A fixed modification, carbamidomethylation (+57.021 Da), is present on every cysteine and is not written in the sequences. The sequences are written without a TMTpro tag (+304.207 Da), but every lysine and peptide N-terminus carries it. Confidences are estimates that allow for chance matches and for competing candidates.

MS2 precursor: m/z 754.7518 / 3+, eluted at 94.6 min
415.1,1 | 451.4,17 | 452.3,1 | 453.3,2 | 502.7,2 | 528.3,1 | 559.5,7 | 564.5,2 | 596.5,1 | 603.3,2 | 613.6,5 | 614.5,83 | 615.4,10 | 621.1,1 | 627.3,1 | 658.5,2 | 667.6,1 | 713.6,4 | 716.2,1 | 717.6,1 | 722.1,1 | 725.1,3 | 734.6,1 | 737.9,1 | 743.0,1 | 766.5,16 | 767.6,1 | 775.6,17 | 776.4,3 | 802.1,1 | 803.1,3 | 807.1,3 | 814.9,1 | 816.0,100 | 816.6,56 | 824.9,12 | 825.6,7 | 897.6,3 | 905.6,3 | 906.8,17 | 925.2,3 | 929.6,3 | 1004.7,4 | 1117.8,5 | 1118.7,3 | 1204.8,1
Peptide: ANLNGMVISEDTVYK - confident
PTMs: only the fixed ones | Formula: C87[13C]14H166N20[15N]4O31S | Calculated mass: 2261.2223 Da | Error: +5.0 ppm | Cleavages seen: 8 of 14 | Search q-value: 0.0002 | Source protein: WD repeat-containing protein 76 (WDR76, Q9H967) | Species: Homo sapiens
Annotated peaks:
m/z 816.0: b13-H2O++
m/z 614.5: y2
m/z 775.6: b12++
m/z 906.8: b14++
m/z 451.4: y1
m/z 766.5: b12-H2O++
m/z 824.9: b13++
m/z 615.4: y2 13C
m/z 559.5: b8++
m/z 1117.8: b8
m/z 1004.7: b7
m/z 713.6: y3
m/z 905.6: b6
m/z 1118.7: b8 13C
m/z 929.6: y5
m/z 897.6: b14-H2O++
m/z 725.1: b11++
m/z 658.5: b10-H2O++
m/z 452.3: y1 13C

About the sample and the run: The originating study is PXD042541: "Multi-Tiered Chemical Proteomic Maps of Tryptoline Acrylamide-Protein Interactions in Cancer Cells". Sample: Homo sapiens. The study maps protein targets of stereochemically defined, alkyne-tagged tryptoline acrylamide electrophiles (stereoprobes) in human cancer cells. It combines protein-directed and cysteine-directed activity-based protein profiling of compound-treated cells. Each run appears to combine several compound treatments in one multiplexed sample. Human cancer cells treated with alkynylated stereoprobes; labelled proteins enriched and analysed by multiplexed chemoproteomic LC-MS/MS on Orbitrap Fusion/Eclipse. Experimental condition: strain: Ramos; material: cells. Enzyme used for proteolysis: trypsin. Precursors were fragmented using CID. Expect fragment mass errors of up to 0.5 m/z.